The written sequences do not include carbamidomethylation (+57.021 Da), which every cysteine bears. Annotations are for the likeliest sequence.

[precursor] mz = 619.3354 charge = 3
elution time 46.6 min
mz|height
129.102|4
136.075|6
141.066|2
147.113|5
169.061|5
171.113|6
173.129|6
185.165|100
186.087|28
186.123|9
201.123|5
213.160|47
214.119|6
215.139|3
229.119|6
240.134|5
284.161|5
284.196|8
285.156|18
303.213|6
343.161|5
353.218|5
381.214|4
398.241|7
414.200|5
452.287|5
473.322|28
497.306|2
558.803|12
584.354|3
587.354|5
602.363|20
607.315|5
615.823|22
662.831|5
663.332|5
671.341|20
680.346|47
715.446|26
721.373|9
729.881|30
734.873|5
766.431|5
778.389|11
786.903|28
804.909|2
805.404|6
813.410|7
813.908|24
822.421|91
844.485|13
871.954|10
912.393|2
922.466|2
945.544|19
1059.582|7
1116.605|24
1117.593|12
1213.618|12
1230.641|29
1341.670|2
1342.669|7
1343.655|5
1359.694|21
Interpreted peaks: {"y1": 147.113, "y2": 303.213, "y4": 473.322, "y5": 602.363, "y6": 715.446, "y7": 844.485, "y8": 945.544, "y9": 1059.582, "y10": 1116.605, "y10++": 558.803, "y11": 1230.641, "y11++": 615.823, "y12": 1359.694, "y12++": 680.346, "y13++": 729.881, "y14++": 786.903, "y15++": 822.421, "y16++": 871.954, "b2": 213.160, "b3": 284.196, "b4": 398.241, "b5": 497.306, "y1-H2O": 129.102, "y5-H2O": 584.354, "y11-NH3": 1213.618, "y11-NH3++": 607.315, "y12-H2O": 1341.670, "y12-NH3": 1342.669, "y12-H2O++": 671.341, "y13-NH3++": 721.373, "y14-NH3++": 778.389, "y15-H2O++": 813.410, "y15-NH3++": 813.908, "b4-NH3": 381.214, "a2": 185.165, "VA internal": 171.113, "AN internal": 186.087, "NV-CO internal": 186.123, "VE-CO internal": 201.123, "NV internal": 214.119, "VE internal": 229.119, "VAN internal": 285.156, "NVE internal": 343.161, "ANVE internal": 414.200}
Possible peptides:
1. LVANVENGNTELEGLRK, 0.99
Error: +2.4 ppm
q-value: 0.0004
Precursor neutral mass: 1854.984 Da
Order not fixed by the main ion series: G14-L15

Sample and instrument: Proteins were digested with trypsin. Mass spectrometer Q Exactive, fragmentation HCD.